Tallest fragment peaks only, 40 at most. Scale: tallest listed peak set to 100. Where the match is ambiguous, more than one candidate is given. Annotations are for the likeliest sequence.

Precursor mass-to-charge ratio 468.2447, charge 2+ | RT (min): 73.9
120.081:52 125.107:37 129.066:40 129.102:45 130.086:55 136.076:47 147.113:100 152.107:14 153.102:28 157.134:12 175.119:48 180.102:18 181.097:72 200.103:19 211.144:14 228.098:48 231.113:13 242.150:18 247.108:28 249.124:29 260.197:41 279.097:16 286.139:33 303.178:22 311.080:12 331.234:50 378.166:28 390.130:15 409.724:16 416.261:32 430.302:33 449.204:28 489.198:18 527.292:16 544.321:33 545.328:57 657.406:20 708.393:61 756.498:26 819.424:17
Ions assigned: 129.102 y1-H2O; 130.086 y1-NH3; 136.076 imm. Y; 147.113 y1; 200.103 a2; 228.098 b2; 260.197 y2; 279.097 YD internal; 286.139 DVA internal; 331.234 y3; 378.166 YDV internal; 409.724 y7-H2O++; 430.302 y4; 449.204 YDVA internal; 545.328 y5; 708.393 y6; 819.424 y7-NH3
Matches:
1. [+42.0106]-GQYDVAIK [0.90]
Modifications: acetylation on the N-terminus
Calculated monoisotopic mass: 934.4760 Da
Share of listed intensity explained: 53%
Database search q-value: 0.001
Protein's organism: Homo sapiens
Measured neutral mass: 934.475 Da
Order not shown by the fragments: G1-Q2

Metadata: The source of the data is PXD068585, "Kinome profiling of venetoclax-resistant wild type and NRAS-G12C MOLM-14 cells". The sample was taken from Homo sapiens. The sample: strain: MOLM-14; material: cells; genotype: NRAS G12C; extract: multiplexed kinase inhibitor bead enrichment. Protein cleavage by trypsin. MS instrument: Q Exactive HF | fragmentation: HCD.